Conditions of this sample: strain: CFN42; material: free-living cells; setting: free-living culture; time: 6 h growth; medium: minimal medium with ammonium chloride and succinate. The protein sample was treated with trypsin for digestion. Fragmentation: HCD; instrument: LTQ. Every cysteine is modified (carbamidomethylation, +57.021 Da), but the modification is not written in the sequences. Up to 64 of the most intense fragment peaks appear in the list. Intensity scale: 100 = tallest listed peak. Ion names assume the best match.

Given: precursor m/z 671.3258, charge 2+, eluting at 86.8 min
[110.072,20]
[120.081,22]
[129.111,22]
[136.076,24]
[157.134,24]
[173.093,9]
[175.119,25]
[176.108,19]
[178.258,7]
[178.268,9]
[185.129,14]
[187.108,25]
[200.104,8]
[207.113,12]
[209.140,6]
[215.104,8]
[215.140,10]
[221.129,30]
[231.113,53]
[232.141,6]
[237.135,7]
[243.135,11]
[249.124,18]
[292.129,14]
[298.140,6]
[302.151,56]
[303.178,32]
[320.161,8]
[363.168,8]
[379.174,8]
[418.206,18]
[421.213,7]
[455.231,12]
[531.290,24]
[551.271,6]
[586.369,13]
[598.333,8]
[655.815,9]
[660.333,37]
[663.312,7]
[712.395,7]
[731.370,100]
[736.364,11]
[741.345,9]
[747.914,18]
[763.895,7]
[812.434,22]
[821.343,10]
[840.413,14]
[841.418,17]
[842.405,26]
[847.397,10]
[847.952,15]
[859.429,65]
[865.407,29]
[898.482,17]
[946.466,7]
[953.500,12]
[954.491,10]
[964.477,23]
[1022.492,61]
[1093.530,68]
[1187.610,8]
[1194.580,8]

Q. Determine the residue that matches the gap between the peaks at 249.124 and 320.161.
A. Gap 71.037: alanine (A), residue mass 71.037.

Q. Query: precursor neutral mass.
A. Subtract 1.00728 from the m/z and multiply the result by 2: 1340.637 Da.

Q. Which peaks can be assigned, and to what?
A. 175.119 -> y1+ +R | 232.141 -> y2+ +G | 303.178 -> y3+ +A | 418.206 -> y4+ +D | 531.290 -> y5+ +I | 660.333 -> y6+ +E | 731.370 -> y7+ +A | 859.429 -> y8+ +Q | 1022.492 -> y9+ +Y | 1093.530 -> y10+ +A | 1194.580 -> y11+ +T | 249.124 -> b2+ +FT | 320.161 -> b3+ +A | 841.418 -> y8-H2O+ | 842.405 -> y8-NH3+ | 421.213 -> y8-H2O++ | 231.113 -> b2-H2O+ | 302.151 -> b3-H2O+ | 221.129 -> a2+ | 173.093 -> internal-TA | 200.104 -> internal-QA | 215.140 -> internal-EI-CO | 243.135 -> internal-EI | 292.129 -> internal-YQ | 363.168 -> internal-AYQ | 120.081 -> immonium F | 136.076 -> immonium Y

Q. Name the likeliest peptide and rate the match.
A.
1) FTAYQAEIDAGR - 0.99
Further peaks fit a co-eluting peptide: ALLEAGGYSAHVHTSPHLVNWHER, 4+, precursor 671.09. Ions: 185.129 -> b2+ | 741.345 -> y5+ | 840.413 -> y6+ | 953.500 -> y7+ | 1187.610 -> y9+